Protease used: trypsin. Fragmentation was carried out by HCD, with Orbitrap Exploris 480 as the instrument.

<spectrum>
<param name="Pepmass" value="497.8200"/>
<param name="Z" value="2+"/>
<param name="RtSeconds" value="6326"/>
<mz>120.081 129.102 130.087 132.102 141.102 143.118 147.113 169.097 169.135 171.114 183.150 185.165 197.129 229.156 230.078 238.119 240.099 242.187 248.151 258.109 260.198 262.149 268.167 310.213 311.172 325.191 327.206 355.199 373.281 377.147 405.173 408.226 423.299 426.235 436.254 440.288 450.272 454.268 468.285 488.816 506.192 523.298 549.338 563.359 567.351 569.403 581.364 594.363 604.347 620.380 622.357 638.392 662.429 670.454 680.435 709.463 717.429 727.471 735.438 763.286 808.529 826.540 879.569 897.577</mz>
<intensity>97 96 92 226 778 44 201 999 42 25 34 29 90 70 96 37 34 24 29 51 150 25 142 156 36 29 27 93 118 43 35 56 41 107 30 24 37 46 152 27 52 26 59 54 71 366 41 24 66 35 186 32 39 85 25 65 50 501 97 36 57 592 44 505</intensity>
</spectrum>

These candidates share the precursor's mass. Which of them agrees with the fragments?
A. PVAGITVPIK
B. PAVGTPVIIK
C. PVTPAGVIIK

B. The counts of b and y ions that match are 10 for A, 14 for B and 8 for C.

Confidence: 99%
Peak assignments: y1-H2O = 129.102 | y1-NH3 = 130.087 | a2 = 141.102 | int. AV-CO = 143.118 | y1 = 147.113 | b2 = 169.097 | int. PV-CO = 169.135 | int. AV = 171.114 | int. PV = 197.129 | y2-H2O = 242.187 | y2 = 260.198 | b3 = 268.167 | int. PVI = 310.213 | b4 = 325.191 | int. VGTP = 355.199 | y3 = 373.281 | b5-H2O = 408.226 | int. PVII = 423.299 | b5 = 426.235 | y9-H2O(2+) = 440.288 | precursor-H2O(2+) = 488.816 | y5 = 569.403 | a7 = 594.363 | b7-H2O = 604.347 | b7 = 622.357 | y6 = 670.454 | y7-H2O = 709.463 | b8-H2O = 717.429 | y7 = 727.471 | b8 = 735.438 | y8-H2O = 808.529 | y8 = 826.540 | y9-H2O = 879.569 | y9 = 897.577